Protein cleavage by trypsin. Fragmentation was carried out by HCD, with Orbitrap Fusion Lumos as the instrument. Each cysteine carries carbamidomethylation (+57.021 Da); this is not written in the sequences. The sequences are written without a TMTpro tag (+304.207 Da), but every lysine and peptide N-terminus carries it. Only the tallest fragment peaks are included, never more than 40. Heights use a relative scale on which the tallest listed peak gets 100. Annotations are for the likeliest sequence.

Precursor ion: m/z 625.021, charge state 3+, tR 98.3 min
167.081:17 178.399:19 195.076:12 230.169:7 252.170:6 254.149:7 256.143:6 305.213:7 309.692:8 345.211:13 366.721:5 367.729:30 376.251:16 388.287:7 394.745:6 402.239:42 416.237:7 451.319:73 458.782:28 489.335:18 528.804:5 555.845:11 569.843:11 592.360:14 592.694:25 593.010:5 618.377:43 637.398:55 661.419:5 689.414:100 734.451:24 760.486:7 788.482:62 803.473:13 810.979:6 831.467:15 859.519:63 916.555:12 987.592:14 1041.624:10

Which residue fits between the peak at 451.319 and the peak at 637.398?
Observed 186.079, residue mass 186.079, matched to tryptophan (W).

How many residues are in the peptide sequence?
Number of residues: 11.

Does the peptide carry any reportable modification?
Yes. To be listed: phosphorylation on S8.

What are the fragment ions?
451.32 → y1
637.40 → y2
734.45 → y3
367.73 → y3(2+)
376.25 → b1
489.34 → b2
618.38 → b3
689.41 → b4
788.48 → b5
859.52 → b6
803.47 → y4-H3PO4
402.24 → y4-H3PO4(2+)
916.56 → y5-H3PO4
458.78 → y5-H3PO4(2+)
987.59 → y6-H3PO4
1041.62 → b8-H3PO4
661.42 → a4
760.49 → a5
592.36 → p-H3PO4(3+)
305.21 → whole tag
592.69 → p-H3PO4(3+) M+1

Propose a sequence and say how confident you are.
AIEAVAIS[+79.9663]PWK
Reliability: high
Alternatives: none